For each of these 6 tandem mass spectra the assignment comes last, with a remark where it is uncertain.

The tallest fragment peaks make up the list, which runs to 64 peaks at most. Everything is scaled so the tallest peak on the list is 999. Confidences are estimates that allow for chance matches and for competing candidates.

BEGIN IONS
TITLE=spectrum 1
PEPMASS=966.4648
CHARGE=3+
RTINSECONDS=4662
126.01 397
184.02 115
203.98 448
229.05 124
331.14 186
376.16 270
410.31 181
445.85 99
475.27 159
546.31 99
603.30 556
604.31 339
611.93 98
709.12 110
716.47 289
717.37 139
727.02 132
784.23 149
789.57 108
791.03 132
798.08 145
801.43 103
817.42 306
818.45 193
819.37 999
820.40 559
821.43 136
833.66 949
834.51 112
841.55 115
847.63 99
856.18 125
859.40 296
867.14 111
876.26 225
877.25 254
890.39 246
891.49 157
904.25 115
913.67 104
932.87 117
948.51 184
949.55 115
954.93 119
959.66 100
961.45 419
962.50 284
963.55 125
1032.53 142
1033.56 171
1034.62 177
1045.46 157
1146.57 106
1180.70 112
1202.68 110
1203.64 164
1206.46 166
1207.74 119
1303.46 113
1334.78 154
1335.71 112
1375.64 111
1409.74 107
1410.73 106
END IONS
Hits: none found

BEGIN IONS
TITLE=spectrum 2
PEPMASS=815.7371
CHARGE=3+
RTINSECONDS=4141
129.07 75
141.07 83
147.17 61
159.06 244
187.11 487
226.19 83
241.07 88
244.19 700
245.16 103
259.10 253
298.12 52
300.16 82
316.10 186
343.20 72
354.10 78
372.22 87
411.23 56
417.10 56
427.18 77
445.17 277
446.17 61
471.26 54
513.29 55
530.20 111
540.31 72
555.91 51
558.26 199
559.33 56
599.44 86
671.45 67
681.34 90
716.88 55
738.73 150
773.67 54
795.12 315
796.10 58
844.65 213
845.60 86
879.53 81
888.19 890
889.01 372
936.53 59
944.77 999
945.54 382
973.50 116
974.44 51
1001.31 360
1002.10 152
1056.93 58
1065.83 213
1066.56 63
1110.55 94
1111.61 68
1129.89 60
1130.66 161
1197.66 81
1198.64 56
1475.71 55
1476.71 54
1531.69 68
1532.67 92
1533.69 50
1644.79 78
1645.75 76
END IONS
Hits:
* GEEEIISVLDYSHC[Propionamide]SLQQVPK: 70%
* something unlisted: 30%
Identified fragments: y1 (147.17); y2 (244.19); y3 (343.20); y4 (471.26); y5++ (300.16); y8 (973.50); y9 (1110.55); y9++ (555.91); y10 (1197.66); y12 (1475.71); y12++ (738.73); y13++ (795.12); y14++ (844.65); y15++ (888.19); y16++ (944.77); y17++ (1001.31); y18++ (1065.83); b2 (187.11); b3 (316.10); b4 (445.17); b5 (558.26); b6 (671.45); y1-H2O (129.07); y2-H2O (226.19); b3-H2O (298.12); b4-H2O (427.18); b5-H2O (540.31); a2 (159.06); a5 or y13+++ (530.20); y5 or y10++ (599.44); b4 13C (446.17); b5 13C (559.33); y8 13C (974.44); y9 13C (1111.61); y10 13C (1198.64); y12 13C (1476.71)

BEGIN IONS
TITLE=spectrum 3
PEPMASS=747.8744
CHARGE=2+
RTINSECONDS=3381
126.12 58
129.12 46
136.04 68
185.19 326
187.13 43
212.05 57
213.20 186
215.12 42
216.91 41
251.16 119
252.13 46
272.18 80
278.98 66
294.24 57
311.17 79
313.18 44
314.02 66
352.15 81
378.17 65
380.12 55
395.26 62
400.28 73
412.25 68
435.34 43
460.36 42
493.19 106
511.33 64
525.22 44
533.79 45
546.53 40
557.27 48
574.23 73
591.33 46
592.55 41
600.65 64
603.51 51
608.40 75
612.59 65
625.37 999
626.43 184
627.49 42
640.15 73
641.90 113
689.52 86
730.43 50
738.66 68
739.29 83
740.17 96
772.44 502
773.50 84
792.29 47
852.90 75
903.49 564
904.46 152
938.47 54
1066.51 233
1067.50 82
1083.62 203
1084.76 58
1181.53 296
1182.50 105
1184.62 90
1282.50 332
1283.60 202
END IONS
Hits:
* VLTN[Deamidated]YMFPQQPR: 99%
Identified fragments: y2 (272.18); y3 (400.28); y5 (625.37); y6 (772.44); y7 (903.49); y8 (1066.51); y8++ (533.79); y9 (1181.53); y9++ (591.33); y10 (1282.50); y10++ (641.90); b2 (213.20); y4-NH3 (511.33); y5-NH3 (608.40); y11-H2O++ (689.52); b4-NH3 (412.25); b5-H2O (574.23); a2 (185.19); Imm-Y (136.04); y5 13C (626.43); y6 13C (773.50); y7 13C (904.46); y8 13C (1067.50); y9 13C (1182.50); y10 13C (1283.60)

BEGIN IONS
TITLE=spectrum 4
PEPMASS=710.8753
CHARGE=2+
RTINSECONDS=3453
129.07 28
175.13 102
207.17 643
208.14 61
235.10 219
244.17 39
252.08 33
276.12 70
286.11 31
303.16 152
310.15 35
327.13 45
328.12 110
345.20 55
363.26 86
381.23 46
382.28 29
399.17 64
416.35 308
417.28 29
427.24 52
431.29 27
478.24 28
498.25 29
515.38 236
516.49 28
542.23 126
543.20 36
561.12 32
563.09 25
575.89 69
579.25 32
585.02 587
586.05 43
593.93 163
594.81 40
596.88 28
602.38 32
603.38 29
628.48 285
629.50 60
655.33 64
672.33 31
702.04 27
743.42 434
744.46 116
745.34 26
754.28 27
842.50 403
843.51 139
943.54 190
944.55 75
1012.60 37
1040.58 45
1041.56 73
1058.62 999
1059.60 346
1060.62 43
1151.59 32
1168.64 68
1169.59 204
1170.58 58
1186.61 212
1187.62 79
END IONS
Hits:
* SFQN[Deamidated]TVDLVIQR: 99%
Identified fragments: y1 (175.13); y2 (303.16); y3 (416.35); y4 (515.38); y5 (628.48); y6 (743.42); y7 (842.50); y8 (943.54); y9 (1058.62); y10 (1186.61); y10++ (593.93); b2 (235.10); b3 (363.26); b4 (478.24); b5 (579.25); y2-NH3 (286.11); y3-NH3 (399.17); y4-NH3 (498.25); y9-H2O (1040.58); y9-NH3 (1041.56); y10-H2O (1168.64); y10-NH3 (1169.59); y10-H2O++ (585.02); b3-H2O (345.20); a2 (207.17); p-H2O++ (702.04); y3 13C (417.28); y4 13C (516.49); y5 13C (629.50); y6 13C (744.46); y7 13C (843.51); y8 13C (944.55); y9 13C (1059.60); y10-NH3 13C (1170.58); y10 13C (1187.62)

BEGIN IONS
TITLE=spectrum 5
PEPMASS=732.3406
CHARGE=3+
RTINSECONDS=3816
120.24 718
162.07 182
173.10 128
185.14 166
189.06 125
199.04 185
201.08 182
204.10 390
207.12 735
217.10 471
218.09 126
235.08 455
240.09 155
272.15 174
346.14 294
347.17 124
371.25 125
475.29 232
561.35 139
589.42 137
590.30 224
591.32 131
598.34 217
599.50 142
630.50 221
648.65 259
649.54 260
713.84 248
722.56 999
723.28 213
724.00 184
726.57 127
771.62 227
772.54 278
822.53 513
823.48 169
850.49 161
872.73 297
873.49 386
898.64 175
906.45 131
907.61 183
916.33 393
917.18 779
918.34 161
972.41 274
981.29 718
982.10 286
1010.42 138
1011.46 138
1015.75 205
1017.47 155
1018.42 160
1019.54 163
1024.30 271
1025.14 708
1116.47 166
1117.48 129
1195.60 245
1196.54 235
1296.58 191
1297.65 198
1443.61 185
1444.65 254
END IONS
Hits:
* FSESTTVFTGQC[Carbamidomethyl]FIDRN[Deamidated]GK: 90%
Identified fragments: y2 (204.10); y4 (475.29); y5 (590.30); y7 (850.49); y8 (1010.42); y10 (1195.60); y10++ (598.34); y11 (1296.58); y12 (1443.61); y12++ (722.56); y14++ (822.53); y15++ (872.73); y16++ (916.33); y17++ (981.29); b2 (235.08); b18++ (1025.14); y10-H2O++ (589.42); y16-H2O++ (907.61); b2-H2O (217.10); b3-H2O (346.14); a2 (207.12); p-H2O+++ (726.57); Imm-F (120.24)

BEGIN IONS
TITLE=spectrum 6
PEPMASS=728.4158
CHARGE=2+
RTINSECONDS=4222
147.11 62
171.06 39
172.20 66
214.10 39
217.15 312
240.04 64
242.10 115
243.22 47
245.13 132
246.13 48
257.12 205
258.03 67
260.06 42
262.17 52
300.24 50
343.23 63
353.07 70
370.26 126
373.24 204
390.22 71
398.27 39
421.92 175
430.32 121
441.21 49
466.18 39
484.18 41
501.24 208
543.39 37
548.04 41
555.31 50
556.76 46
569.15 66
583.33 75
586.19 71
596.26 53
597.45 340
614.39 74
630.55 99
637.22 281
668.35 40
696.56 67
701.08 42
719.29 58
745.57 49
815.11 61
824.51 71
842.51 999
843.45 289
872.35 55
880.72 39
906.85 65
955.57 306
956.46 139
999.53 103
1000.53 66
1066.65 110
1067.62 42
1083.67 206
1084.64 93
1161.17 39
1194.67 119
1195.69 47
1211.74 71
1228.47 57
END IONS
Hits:
* MLQQLPDSIGLLK: 99%
Identified fragments: y1 (147.11); y2 (260.06); y4 (430.32); y5 (543.39); y6 (630.55); y7 (745.57); y8 (842.51); y8++ (421.92); y9 (955.57); y10 (1083.67); y11 (1211.74); b2 (245.13); b4 (501.24); b5 (614.39); y2-H2O (242.10); y8-H2O (824.51); y10-NH3 (1066.65); y11-NH3 (1194.67); b4-NH3 (484.18); b5-H2O (596.26); a2 (217.15); b3 or y3 (373.24); y11-H2O++ or b5-NH3 (597.45); y8 13C (843.45); y9 13C (956.46); y10-NH3 13C (1067.62); y10 13C (1084.64); y11-NH3 13C (1195.69)

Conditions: Species: Homo sapiens. Experimental condition: strain: HEK293T; material: cells; treatment: biotin; extract: streptavidin pull-down of biotinylated proteins. Cleaved with trypsin. Instrument: Orbitrap Fusion, HCD. The fragment scans are low resolution (about ±0.5 m/z).